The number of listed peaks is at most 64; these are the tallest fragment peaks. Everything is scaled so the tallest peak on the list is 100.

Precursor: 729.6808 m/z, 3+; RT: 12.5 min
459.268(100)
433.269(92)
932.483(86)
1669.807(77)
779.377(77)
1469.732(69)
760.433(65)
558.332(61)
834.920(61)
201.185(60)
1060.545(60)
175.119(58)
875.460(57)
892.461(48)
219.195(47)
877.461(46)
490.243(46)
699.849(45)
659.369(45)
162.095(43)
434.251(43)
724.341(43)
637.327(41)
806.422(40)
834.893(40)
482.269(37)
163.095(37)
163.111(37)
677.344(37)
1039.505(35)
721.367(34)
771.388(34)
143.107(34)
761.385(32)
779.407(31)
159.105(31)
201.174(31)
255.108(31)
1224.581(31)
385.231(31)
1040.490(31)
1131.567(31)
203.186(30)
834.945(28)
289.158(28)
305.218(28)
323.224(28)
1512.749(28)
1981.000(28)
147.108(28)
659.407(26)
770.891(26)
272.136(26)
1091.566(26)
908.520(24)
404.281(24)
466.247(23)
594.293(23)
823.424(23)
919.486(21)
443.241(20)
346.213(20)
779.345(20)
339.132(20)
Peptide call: (+304.21)-EGSSNLAGQSEVSFSNNR (probable)
Theoretical neutral mass: 2186.0507 Da
Matched intensity: 18%
Bonds covered: 8 of 17
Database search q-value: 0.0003
Neutral mass: 2186.021 Da
Order taken from the database: G2-N5, G8-V12, S13-F14, S15-N16
Peak identities: 175.12 [y1], 272.14 [y2-NH3], 289.16 [y2], 434.25 [b1], 490.24 [y4], 724.34 [y6], 761.39 [b5-H2O], 779.38 [b5], 892.46 [b6], 1131.57 [b9-NH3], 1224.58 [y11]

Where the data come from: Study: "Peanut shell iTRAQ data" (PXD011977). The sample derives from Arachis hypogaea. enzyme=trypsin. Acquisition instrument: TripleTOF 5600.